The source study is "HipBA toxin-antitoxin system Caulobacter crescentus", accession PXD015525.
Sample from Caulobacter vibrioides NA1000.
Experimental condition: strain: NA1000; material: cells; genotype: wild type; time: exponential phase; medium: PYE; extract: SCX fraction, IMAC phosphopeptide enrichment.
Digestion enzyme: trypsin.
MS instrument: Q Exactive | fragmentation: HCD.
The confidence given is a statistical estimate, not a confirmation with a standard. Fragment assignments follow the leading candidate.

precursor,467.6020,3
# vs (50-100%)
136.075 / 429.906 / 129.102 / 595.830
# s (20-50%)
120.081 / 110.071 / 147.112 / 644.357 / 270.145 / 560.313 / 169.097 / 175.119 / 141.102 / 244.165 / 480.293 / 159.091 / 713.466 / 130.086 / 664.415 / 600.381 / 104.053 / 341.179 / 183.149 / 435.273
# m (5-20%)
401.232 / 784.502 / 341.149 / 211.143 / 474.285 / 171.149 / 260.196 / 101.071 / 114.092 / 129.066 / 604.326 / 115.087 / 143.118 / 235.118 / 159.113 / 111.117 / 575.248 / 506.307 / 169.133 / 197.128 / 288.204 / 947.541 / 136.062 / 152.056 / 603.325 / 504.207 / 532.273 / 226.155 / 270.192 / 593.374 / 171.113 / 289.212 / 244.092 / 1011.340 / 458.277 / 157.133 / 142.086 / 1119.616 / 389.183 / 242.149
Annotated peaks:
m/z 129.102: y1-H2O
m/z 130.086: y1-NH3
m/z 136.075: immonium Y
m/z 147.112: y1
m/z 183.149: a2
m/z 211.143: b2
m/z 226.155: y2-H2O
m/z 244.092: internal AGD
m/z 244.165: y2
m/z 429.906: y12+++
m/z 474.285: y8++
m/z 504.207: internal PAGDY
m/z 560.313: y10++
m/z 575.248: internal PAGDYA
m/z 595.830: y11++
m/z 600.381: y5
m/z 644.357: y12++
m/z 713.466: y6
m/z 784.502: y7
m/z 1119.616: y10
Interpretation: LPAGDYALSRLPK
Estimated probability: 0.99
Lower-ranked matches: none close
Theoretical neutral mass: 1399.7823 Da
Precursor mass error: +1.3 ppm
Bond coverage: 9 of 12
From protein: Leucyl aminopeptidase (CCNA_03032, A0A0H3CDR6)
Residues: 88-100
Neutral mass: 1399.784 Da
Order not fixed by the main ion series: G4-D5, S9-L11
Apparently also in the isolation window: RIMMSDGTAFIR [z=3] - y1 175.119, b2 270.192, y2 288.204, b3 401.232, y3 435.273, y4 506.307, b4 532.273